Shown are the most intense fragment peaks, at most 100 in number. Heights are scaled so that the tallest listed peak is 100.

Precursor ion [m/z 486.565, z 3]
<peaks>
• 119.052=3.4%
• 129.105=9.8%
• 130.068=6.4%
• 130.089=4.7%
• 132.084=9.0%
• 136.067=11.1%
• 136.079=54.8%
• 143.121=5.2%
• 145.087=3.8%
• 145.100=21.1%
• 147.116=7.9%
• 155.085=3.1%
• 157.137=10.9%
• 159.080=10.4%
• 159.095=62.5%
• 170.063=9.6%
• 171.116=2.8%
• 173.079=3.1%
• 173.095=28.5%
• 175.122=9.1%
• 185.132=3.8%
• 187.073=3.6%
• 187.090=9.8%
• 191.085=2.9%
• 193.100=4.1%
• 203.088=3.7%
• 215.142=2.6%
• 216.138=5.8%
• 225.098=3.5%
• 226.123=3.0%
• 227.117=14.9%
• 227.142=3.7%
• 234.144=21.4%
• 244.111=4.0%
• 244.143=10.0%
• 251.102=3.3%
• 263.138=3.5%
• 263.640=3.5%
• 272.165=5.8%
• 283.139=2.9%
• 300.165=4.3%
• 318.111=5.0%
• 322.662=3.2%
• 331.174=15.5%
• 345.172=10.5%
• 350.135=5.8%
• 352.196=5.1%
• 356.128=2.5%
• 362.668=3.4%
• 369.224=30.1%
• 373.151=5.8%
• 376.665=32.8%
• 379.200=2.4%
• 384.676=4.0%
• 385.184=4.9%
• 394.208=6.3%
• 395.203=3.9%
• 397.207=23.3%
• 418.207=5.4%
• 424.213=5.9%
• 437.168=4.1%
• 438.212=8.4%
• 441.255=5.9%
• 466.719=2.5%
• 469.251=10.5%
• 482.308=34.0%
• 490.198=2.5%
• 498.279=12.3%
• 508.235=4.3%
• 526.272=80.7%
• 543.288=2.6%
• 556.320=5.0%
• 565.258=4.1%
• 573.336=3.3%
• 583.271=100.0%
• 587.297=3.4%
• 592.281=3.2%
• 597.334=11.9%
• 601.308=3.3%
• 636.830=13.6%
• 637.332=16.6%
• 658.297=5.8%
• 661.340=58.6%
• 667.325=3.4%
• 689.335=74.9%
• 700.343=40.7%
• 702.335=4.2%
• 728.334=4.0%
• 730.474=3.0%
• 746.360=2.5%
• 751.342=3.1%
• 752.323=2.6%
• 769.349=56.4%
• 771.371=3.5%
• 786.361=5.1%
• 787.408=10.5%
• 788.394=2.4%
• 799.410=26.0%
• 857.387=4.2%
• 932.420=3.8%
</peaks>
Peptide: SRPGAGYWGEYSK
Posterior probability: 99%
Calculated mass: 1456.6735 Da
Share of listed intensity explained: 45%
From protein: Sphingomyelin phosphodiesterase (SMPD1, P17405)
Position in protein: 239-251
Order taken from the database: S1-R2, P3-A5, S12-K13
Peak labels: 583.271 (y5), 526.272 (b6), 689.335 (b7), 661.340 (a7), 769.349 (y6), 376.665 (y6-NH3²⁺), 397.207 (y3), 234.144 (y2), 498.279 (a6), 345.172 (b7²⁺), 469.251 (b5), 244.143 (b2), 438.212 (b8²⁺), 441.255 (a5), 373.151 (int WGE), 350.135 (int GEY), 508.235 (y4-H2O), 565.258 (y5-H2O), 437.168 (int GEYS), 263.640 (b6²⁺), 251.102 (int YS), 751.342 (y6-H2O), 226.123 (b5-H2O²⁺), 283.139 (int PGAG), 752.323 (y6-NH3), 466.719 (b9²⁺), 379.200 (y3-H2O)

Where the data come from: The origin of the sample is Homo sapiens. Fragmented using HCD.